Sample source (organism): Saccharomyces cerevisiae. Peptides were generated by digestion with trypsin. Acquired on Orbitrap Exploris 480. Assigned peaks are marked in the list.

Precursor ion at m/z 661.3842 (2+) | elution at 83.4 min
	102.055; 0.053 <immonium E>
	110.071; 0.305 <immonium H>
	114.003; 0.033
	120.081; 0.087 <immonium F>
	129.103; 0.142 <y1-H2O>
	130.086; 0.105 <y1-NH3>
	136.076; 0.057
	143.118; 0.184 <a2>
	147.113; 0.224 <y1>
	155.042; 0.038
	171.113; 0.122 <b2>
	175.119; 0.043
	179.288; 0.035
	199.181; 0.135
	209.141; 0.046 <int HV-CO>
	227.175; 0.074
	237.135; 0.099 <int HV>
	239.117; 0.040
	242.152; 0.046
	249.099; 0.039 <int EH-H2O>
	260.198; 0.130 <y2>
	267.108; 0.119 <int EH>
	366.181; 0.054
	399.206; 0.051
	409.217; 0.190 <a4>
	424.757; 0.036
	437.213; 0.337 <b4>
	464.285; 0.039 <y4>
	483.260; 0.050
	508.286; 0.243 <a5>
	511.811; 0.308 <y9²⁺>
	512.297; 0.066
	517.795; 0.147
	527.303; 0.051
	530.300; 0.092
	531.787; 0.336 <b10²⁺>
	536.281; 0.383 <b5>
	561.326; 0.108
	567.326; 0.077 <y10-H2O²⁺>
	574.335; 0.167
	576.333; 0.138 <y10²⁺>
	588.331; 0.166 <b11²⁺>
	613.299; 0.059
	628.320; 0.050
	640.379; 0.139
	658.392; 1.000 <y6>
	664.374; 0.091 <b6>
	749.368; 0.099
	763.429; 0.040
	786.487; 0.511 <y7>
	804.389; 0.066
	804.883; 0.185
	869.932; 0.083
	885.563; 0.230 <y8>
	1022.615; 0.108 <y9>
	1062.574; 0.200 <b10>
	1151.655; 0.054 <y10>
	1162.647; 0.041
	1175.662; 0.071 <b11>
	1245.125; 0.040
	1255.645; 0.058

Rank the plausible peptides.
1. GIEHVKPPGFIK	99%

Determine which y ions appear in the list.
y1, y2, y4, y6, y7, y8, y9 and y10.